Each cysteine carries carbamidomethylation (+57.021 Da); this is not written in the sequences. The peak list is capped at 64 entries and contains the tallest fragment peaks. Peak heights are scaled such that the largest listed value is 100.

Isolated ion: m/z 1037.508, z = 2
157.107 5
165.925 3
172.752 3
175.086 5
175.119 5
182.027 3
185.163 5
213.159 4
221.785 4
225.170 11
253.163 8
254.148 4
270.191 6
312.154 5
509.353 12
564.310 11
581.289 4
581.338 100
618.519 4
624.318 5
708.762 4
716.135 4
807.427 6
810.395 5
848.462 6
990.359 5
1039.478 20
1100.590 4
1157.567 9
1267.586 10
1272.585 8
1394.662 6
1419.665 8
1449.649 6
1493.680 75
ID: RLPVDPEIDETEVFW(ox)GR [0.35]
Ion assignments:
157.107 5 y1-H2O
165.925 3 ?
172.752 3 ?
175.086 5 ?
175.119 5 y1
182.027 3 ?
185.163 5 ?
213.159 4 ?
221.785 4 ?
225.170 11 ?
253.163 8 b2-NH3
254.148 4 ?
270.191 6 b2
312.154 5 int. PVD
509.353 12 ?
564.310 11 b5-NH3
581.289 4 ?
581.338 100 b5
618.519 4 ?
624.318 5 b11-H2O++
708.762 4 ?
716.135 4 ?
807.427 6 b7
810.395 5 ?
848.462 6 ?
990.359 5 ?
1039.478 20 y8
1100.590 4 ?
1157.567 9 ?
1267.586 10 y10
1272.585 8 ?
1394.662 6 b12
1419.665 8 ?
1449.649 6 ?
1493.680 75 y12

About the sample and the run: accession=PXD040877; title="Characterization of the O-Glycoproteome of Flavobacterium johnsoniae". Organism of origin: Flavobacterium johnsoniae UW101. Recorded for this sample: strain: UW101; material: soluble fraction; extract: SDS-PAGE gel bands, trypsin digest. Digest: trypsin. The instrument in this experiment was Orbitrap Fusion Lumos.